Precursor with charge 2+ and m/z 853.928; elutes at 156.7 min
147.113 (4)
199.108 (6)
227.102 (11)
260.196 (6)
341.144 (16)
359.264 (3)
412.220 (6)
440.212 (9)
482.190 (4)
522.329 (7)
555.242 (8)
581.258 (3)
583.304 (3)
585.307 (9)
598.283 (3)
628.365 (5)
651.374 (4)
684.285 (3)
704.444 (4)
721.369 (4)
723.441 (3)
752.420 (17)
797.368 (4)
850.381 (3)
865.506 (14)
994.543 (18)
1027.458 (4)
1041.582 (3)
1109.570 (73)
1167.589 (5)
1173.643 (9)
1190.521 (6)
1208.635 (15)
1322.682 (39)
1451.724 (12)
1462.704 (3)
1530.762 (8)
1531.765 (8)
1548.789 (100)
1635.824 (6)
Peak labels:
y1 147.113
int. PE-CO 199.108
int. PE 227.102
y2 260.196
int. PEN 341.144
y3 359.264
int. PENV 440.212
b5-NH3 482.190
y4 522.329
int. PENVD 555.242
b6-NH3 581.258
b6 598.283
y5 651.374
int. PENVDE 684.285
y6 752.420
y7 865.506
y8 994.543
y9 1109.570
y10 1208.635
y11 1322.682
y12 1451.724
y13-H2O 1530.762
y13-NH3 1531.765
y13 1548.789
y14 1635.824
Possible sequences:
- ASPENVDEITEYVIK (confidence 0.99)
Mods: none | Calculated monoisotopic mass: 1705.8410 Da | Share of listed intensity explained: 85% | Backbone bonds with an ion: 14 of 14 | Precursor neutral mass: 1705.841 Da | Cleavage: one end was not made by the enzyme | Residues whose order the peaks leave open: none

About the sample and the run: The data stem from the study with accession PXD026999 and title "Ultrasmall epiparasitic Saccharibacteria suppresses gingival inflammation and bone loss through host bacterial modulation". Biological source: Schaalia odontolytica. Sample conditions: material: cell wall; medium: brain heart infusion (BHI) broth; time: 24 h growth; extract: mutanolysin-released cell wall proteins. Enzyme: trypsin. For these measurements the instrument was Orbitrap Fusion.